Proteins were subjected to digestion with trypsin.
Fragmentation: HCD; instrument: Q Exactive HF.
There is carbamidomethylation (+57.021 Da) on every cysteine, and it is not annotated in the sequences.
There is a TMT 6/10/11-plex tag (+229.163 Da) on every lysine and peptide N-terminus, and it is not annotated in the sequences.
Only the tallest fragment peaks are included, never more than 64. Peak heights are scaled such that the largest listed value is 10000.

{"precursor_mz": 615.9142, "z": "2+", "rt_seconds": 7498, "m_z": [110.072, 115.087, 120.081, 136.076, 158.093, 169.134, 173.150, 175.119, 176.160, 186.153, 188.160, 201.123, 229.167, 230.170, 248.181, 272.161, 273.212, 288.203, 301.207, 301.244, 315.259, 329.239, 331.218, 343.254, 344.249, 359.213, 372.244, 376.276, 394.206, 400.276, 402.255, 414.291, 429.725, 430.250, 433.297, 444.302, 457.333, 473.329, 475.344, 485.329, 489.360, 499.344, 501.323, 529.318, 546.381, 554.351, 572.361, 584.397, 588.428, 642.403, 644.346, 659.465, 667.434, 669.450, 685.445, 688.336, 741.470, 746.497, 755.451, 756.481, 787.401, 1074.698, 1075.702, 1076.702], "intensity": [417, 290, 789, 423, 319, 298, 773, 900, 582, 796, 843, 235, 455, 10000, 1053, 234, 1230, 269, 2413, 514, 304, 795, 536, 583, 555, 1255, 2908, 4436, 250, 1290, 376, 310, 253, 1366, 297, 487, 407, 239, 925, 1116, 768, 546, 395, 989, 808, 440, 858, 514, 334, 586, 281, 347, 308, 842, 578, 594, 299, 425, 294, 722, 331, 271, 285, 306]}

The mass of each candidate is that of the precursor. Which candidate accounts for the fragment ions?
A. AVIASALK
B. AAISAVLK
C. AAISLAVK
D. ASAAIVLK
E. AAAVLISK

C; AAISLAVK.

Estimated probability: 99%
Peak annotations: 230.170: tag ion; 272.161: internal AIS; 273.212: a1+; 301.207: b1+; 344.249: a2+; 372.244: b2+; 376.276: y1+; 457.333: a3+; 475.344: y2+; 485.329: b3+; 546.381: y3+; 554.351: b4-H2O+; 572.361: b4+; 659.465: y4+; 667.434: b5-H2O+; 685.445: b5+; 746.497: y5+; 756.481: b6+